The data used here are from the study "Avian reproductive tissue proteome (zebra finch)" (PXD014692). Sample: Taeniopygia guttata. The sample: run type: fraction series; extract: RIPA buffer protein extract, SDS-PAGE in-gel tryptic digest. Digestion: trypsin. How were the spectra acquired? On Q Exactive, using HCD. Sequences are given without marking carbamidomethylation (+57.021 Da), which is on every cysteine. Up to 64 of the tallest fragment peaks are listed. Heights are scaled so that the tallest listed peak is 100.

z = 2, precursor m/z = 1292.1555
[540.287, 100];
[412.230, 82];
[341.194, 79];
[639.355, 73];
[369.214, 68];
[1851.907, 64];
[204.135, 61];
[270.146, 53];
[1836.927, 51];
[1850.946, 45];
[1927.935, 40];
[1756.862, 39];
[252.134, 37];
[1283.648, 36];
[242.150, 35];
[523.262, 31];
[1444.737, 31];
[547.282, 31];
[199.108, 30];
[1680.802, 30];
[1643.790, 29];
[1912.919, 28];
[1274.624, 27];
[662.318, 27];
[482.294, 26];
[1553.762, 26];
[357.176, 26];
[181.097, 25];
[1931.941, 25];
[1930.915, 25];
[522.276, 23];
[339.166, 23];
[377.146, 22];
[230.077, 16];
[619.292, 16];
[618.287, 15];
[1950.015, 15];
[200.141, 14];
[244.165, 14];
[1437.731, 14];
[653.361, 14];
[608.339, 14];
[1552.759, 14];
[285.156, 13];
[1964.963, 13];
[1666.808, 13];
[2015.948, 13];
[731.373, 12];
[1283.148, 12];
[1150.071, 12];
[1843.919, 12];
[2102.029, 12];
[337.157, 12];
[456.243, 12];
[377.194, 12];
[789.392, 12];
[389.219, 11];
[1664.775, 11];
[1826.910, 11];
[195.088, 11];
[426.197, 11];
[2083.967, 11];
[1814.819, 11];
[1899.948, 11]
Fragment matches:
  547.282 y5
  1666.808 y15
  1836.927 y17 +GI
  1950.015 y18 +I
  230.077 b2 +ND
  1283.148 p-H2O++
  1283.648 p-NH3++
Hits:
1. NDYQLIGIQDGYLSLLTESGEVR [0.60]
2. another sequence or form [0.40]